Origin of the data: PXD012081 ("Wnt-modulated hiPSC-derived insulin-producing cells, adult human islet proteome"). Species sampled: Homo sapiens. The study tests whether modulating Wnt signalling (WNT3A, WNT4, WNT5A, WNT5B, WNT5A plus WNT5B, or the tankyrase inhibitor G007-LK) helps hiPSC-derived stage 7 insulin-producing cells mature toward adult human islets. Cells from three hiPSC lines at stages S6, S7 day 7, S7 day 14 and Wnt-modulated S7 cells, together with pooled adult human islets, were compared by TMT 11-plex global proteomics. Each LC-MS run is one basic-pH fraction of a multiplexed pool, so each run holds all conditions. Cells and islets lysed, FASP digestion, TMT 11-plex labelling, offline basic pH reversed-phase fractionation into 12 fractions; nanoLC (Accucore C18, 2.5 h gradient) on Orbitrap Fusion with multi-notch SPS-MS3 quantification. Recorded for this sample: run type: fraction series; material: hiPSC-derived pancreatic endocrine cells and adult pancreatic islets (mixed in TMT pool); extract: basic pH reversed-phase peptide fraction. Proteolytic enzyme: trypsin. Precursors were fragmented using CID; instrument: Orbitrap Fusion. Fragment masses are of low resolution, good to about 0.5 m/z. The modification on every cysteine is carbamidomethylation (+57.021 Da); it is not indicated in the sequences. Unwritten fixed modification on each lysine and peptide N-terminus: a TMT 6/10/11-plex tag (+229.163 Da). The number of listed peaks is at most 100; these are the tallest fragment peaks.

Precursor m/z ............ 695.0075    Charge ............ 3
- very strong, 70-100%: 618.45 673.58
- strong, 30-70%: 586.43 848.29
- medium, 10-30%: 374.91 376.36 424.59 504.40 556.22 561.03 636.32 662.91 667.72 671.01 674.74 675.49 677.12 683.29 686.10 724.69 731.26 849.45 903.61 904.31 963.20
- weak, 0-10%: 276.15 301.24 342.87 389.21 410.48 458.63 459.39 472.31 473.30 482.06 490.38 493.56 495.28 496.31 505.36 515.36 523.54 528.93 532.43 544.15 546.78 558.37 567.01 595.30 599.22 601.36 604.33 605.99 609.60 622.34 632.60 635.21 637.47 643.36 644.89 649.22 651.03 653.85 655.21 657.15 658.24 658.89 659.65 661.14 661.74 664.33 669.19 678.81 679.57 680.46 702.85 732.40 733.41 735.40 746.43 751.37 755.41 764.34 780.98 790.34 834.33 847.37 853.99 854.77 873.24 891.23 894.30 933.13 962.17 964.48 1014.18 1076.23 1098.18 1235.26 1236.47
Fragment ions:
  636.32 y_3 +MEK
  751.37 y_4 +D
  848.29 y_5 +P
  963.20 y_6 +D
  601.36 b_3 +AYH
  374.91 b_4(2+) +M[Oxidation]
  847.37 b_5 +V
  504.40 b_6(2+) +C
  561.03 b_7(2+) +L
  618.45 b_8(2+) +D
  724.69 b_10(2+) +PD
  376.36 y_1 or y_4(2+)
  424.59 y_5(2+) or b_5(2+)
  637.47 y_3 isotope
  849.45 y_5 isotope
Best hit: AYHM[Oxidation]VCLDPDMEK
How sure: confident
PTMs: oxidation on M4 | Elemental formula: C84[13C]8H145N19[15N]2O27S3 | Monoisotopic mass: 2081.9990 Da | Mass error: +0.8 ppm | Explained intensity: 33% | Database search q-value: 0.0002 | Protein: Chromodomain-helicase-DNA-binding protein 4 (CHD4, Q14839) | Protein positions: 391-403 | Precursor neutral mass: 2082.001 Da | Order not shown by the fragments: A1-H3, M11-K13